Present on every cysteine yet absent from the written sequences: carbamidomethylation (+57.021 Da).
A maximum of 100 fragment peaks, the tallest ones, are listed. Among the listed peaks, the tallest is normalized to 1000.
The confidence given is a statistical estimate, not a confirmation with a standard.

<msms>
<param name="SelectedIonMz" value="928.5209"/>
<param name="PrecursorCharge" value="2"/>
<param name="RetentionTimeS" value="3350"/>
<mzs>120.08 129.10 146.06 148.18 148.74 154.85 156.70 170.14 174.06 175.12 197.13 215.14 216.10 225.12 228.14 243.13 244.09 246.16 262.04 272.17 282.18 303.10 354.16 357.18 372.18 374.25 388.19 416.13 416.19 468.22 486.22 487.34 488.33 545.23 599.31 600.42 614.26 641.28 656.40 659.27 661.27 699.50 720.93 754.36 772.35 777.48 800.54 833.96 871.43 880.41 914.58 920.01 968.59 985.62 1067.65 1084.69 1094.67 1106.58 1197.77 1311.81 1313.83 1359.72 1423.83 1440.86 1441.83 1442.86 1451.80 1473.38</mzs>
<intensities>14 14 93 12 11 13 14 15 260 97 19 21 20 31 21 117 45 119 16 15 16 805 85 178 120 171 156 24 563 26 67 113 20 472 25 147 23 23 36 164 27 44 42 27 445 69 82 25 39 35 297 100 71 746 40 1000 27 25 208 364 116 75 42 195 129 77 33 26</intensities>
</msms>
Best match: [Acetyl]-MELENIVANTVLLKAR
Confidence in the match: high
Other possibilities: none in contention
Mods: acetylation on the N-terminus | Formula: C81H142N22O25S | Calculated mass: 1855.0237 Da | Precursor error: +1.9 ppm | Matched intensity: 89% | Observed mass: 1855.027 Da
Annotated peaks: y1 at 175.12; y2 at 246.16; y3 at 374.25; y4 at 487.34; y5 at 600.42; y6 at 699.50; y7 at 800.54; y8 at 914.58; y9 at 985.62; y10 at 1084.69; y11 at 1197.77; y12 at 1311.81; y12++ at 656.40; y13 at 1440.86; y13++ at 720.93; y14++ at 777.48; b1 at 174.06; b2 at 303.10; b3 at 416.19; b4 at 545.23; b5 at 659.27; b6 at 772.35; b7 at 871.43; y9-NH3 at 968.59; y10-NH3 at 1067.65; y13-NH3 at 1423.83; a1 at 146.06; a3 at 388.19; p-NH3++ at 920.01; internal EL-CO at 215.14; internal NT at 216.10; internal EL-H2O at 225.12; internal NI at 228.14; internal EL at 243.13; internal EN at 244.09; internal ELE-H2O at 354.16; internal LEN at 357.18; internal ELE at 372.18; internal ELEN at 486.22

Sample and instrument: This one is from Homo sapiens. Digested with trypsin. Fragmentation method: HCD.